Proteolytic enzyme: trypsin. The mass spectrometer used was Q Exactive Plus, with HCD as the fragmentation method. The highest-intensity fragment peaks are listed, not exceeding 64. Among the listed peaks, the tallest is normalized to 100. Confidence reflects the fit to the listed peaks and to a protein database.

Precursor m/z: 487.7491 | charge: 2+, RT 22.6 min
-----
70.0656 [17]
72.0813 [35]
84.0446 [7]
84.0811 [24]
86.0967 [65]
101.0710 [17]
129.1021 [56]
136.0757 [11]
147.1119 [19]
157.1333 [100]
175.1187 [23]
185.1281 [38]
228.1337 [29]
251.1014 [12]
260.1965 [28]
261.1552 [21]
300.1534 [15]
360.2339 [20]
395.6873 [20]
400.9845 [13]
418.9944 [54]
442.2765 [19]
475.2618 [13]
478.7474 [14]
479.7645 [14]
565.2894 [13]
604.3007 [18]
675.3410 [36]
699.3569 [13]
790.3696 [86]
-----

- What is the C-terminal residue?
  The residue is arginine (R).

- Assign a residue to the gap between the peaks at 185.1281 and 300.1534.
  The two peaks differ by 115.0253; this matches aspartate (D), residue mass 115.0269.

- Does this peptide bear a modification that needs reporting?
  No, nothing to report.

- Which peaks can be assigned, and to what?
  175.1187 y1, 360.2339 y3, 475.2618 y4, 604.3007 y5, 675.3410 y6, 790.3696 y7, 395.6873 y7^2+, 185.1281 b2, 300.1534 b3, 157.1333 a2, 478.7474 prec-H2O^2+, 84.0446 imm. E-H2O, 84.0811 imm. K-NH3, 86.0967 imm. L/I

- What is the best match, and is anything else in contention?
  {"ALDAEDGKR": 0.99}

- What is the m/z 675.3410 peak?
  m/z 675.3410 represents y6, namely the last 6 residues (AEDGKR), charge 1+.

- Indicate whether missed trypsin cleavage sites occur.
  Missed cleavage count: 1; located after K8.

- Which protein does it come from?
  USP6 N-terminal-like protein (USP6NL, Q92738), residues 536 to 544.